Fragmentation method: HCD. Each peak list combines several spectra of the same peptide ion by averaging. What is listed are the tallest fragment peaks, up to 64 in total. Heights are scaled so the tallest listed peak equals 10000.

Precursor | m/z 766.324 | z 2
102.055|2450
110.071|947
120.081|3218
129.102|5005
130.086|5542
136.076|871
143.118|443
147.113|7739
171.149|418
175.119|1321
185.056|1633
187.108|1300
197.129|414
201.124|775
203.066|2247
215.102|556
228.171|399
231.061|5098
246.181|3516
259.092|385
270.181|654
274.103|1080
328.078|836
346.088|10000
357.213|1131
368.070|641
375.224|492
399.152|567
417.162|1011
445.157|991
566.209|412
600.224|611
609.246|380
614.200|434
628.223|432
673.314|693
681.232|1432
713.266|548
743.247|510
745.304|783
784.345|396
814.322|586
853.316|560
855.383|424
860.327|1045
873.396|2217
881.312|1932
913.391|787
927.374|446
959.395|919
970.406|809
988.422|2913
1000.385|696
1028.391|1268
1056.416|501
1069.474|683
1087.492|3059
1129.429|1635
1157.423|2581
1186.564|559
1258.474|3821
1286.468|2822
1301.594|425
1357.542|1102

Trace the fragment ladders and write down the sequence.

Precursor m/z 766.324 at 2+ works out to 1530.633 Da neutral mass.

Reading the y ions from the C-terminus, with water plus a proton (19.018) as the start:
y1 147.113: +128.095 = K
y2 246.181: +99.068 = V
y3 375.224: +129.043 = E
y? 988.422: +613.198 = an open gap
y? 1087.492: +99.070 = V
y? 1186.564: +99.072 = V
y? 1301.594: +115.030 = D
MH+ - last y ion: 230.05 = possibly D + D

b series, N-terminal end first, starting from the mass of a proton (1.007):
b2 231.061: +230.054 = possibly D + D
b3 346.088: +115.027 = D
b4 445.157: +99.069 = V
b? 681.232: +236.075 = an open gap
b? 881.312: +200.080 = a gap that could be A + E, or C + P
b? 1028.391: +147.079 = F
b? 1157.423: +129.032 = E
b? 1286.468: +129.045 = E
The last b ion falls 227.16 short of MH+ minus water, which corresponds to a gap that could be K + V

From b 681.232, y 988.422 and the neutral mass: 137.01 = D(+21.98)

Sequence with mass gaps: [230.054 Da]DVVD[Cation:Na][200.080 Da]FEEVK.

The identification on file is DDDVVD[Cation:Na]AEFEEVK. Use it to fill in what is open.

230.054: DD, 230.054 by calculation
200.080: AE, 200.080 by calculation
Calculated mass 1530.634 Da; observed 1530.633 Da.

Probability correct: 0.99
Annotation: 102.06: immonium E | 120.08: immonium F | 129.10: y(1)-H2O | 130.09: y(1)-NH3 | 147.11: y(1) | 187.11: int. DV-CO | 203.07: a(2) | 215.10: int. DV | 228.17: y(2)-H2O | 231.06: b(2) | 246.18: y(2) | 259.09: int. EE | 328.08: b(3)-H2O | 346.09: b(3) | 357.21: y(3)-H2O | 375.22: y(3) | 417.16: a(4) | 445.16: b(4) | 681.23: b(6) | 853.32: a(8) | 881.31: b(8) | 970.41: y(8)-H2O | 988.42: y(8) | 1000.39: a(9) | 1028.39: b(9) | 1069.47: y(9)-H2O | 1087.49: y(9) | 1129.43: a(10) | 1157.42: b(10) | 1186.56: y(10) | 1258.47: a(11) | 1286.47: b(11) | 1301.59: y(11)